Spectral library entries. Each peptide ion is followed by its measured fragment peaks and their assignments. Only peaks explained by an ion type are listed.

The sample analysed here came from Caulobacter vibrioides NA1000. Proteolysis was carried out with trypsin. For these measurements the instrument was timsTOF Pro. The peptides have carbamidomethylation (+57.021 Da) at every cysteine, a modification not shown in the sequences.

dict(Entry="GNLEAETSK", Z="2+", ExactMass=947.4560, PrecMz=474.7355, MZ=[335.1948,446.2249,464.2324,517.2575,535.2716,646.3009,664.3133,777.4073], RelativeIntensity=[0.07,0.12,0.62,0.08,1.00,0.41,0.96,0.24], ion=["y3","y8(2+)","y4","y5-H2O","y5","y6-H2O","y6","y7"])
Assignment confidence: high, 99%

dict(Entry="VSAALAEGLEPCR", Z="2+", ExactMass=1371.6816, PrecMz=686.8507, MZ=[240.1311,301.1858,329.1799,343.1972,432.2002,442.2677,513.3002,561.2454,624.3389,674.3285,731.3502,860.3956,931.4286,941.4910,1044.5146,1115.5397], RelativeIntensity=[0.08,0.05,0.20,0.21,0.48,0.18,0.15,0.48,0.08,0.35,0.80,0.25,1.00,0.27,0.12,0.10], ion=["b3-H2O","a4","b4","internal SAAL","y3","b5","b6","y4","b7-H2O","y5","y6","y7","y8","b10","y9","y10"])
Assignment confidence: high, 99%

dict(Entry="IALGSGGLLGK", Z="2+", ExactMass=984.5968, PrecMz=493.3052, MZ=[317.2174,392.2359,427.7567,430.2987,484.3013,487.3214,538.3005,544.3428,556.3087,631.3749,669.3975,670.3899,688.3964,783.4658,801.4816,872.5186], RelativeIntensity=[0.15,0.03,0.03,0.03,0.04,0.03,0.04,0.15,0.03,0.23,0.03,0.13,1.00,0.03,0.80,0.49], ion=["y3","y9-H2O(2+)","y10-H2O(2+)","y4","parent-H2O(2+)","y5","b7-H2O","y6","b7","y7","b8","y8-H2O","y8","y9-H2O","y9","y10"])
Assignment confidence: high, 99%

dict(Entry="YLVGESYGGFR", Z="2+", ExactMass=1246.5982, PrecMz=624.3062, MZ=[213.1603,249.1590,274.1024,277.1518,376.2217,379.2068,436.2326,477.2272,562.2827,599.2921,615.7902,686.3247,815.3686,854.3868,869.4092,872.3880,953.4544,971.4594,1084.5386], RelativeIntensity=[0.02,0.34,0.02,0.37,0.08,0.03,0.09,0.02,0.04,0.15,0.02,0.38,0.07,0.03,0.02,0.96,0.03,1.00,0.07], ion=["internal LV","a2","internal GES","b2","b3","y3","y4","y9-H2O(2+)","b5","y5","parent-NH3(2+)","y6","y7","y8-H2O","b8","y8","y9-H2O","y9","y10"])
Assignment confidence: high, 99%